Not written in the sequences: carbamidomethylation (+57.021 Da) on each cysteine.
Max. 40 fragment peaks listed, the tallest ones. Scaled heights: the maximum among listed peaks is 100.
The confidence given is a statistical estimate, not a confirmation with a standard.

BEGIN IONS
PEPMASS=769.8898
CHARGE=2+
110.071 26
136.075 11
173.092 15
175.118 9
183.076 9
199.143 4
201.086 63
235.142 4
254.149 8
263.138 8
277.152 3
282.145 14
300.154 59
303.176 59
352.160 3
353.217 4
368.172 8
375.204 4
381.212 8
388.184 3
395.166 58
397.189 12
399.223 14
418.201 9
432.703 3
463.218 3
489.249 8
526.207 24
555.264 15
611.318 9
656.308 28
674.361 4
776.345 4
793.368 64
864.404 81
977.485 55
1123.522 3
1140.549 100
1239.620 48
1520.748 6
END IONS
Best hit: EAVVYLAHTHDGAR (prob. 99%)
Mods: none | Monoisotopic mass: 1537.7637 Da | Share of listed intensity explained: 85% | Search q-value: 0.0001 | Source protein: Pumilio homolog 3 (PUM3, Q15397) | Taxon: Homo sapiens | Neutral mass: 1537.765 Da | Order taken from the database: E1-A2, G12-A13
Assignments:
| m/z | ion |
|---|---|
| 110.071 | imm H |
| 136.075 | imm Y |
| 173.092 | a2 |
| 175.118 | y1 |
| 183.076 | b2-H2O |
| 199.143 | internal-VV |
| 201.086 | b2 |
| 235.142 | internal-VY-CO |
| 263.138 | internal-VY |
| 277.152 | internal-YL |
| 282.145 | b3-H2O |
| 300.154 | b3 |
| 303.176 | y3 |
| 381.212 | b4-H2O |
| 388.184 | y7-H2O++ |
| 397.189 | y7++ |
| 399.223 | b4 |
| 418.201 | y4 |
| 432.703 | y8++ |
| 489.249 | y9++ |
| 555.264 | y5 |
| 656.308 | y6 |
| 776.345 | y7-NH3 |
| 793.368 | y7 |
| 864.404 | y8 |
| 977.485 | y9 |
| 1123.522 | y10-NH3 |
| 1140.549 | y10 |
| 1239.620 | y11 |

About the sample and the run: The analysed material came from Homo sapiens. The digestion used trypsin. MS used: Q Exactive. Where isotope peaks gave a fragment's charge, it was converted to its singly charged m/z.